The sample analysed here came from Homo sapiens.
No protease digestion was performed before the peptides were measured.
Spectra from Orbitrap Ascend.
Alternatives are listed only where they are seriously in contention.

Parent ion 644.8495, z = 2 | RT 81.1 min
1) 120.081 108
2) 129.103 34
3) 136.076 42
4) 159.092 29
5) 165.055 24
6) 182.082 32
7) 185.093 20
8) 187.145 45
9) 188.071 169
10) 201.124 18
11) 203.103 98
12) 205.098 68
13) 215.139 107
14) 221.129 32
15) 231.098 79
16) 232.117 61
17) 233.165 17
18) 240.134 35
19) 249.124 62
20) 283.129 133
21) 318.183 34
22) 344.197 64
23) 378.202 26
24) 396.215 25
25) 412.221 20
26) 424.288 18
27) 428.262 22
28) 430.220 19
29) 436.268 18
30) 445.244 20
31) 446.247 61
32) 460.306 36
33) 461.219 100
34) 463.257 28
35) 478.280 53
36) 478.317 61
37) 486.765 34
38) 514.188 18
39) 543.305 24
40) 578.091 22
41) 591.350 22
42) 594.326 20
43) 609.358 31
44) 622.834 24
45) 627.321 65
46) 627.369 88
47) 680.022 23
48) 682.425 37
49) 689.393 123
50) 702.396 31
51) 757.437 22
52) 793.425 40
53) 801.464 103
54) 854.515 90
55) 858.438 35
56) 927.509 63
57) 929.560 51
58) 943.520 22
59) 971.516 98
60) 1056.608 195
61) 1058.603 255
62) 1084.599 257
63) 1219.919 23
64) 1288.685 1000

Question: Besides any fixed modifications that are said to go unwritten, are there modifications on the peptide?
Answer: No reportable modification.

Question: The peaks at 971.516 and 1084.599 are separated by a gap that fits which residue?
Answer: A difference of 113.083 is observed; it matches leucine or isoleucine (L/I), residue mass 113.084.

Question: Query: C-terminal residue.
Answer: Tryptophan (W).

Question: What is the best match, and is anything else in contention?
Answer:
#1 TEEKVRDLLW | 99%

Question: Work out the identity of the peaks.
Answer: {"1288.685": "parent", "1084.599": "b9", "1058.603": "y8", "1056.608": "a9", "801.464": "y6", "203.103": "a2", "971.516": "b8", "231.098": "b2", "205.098": "y1", "929.560": "y7", "858.438": "b7", "318.183": "y2", "702.396": "y5", "159.092": "Imm-W", "943.520": "a8", "594.326": "y9 2+"}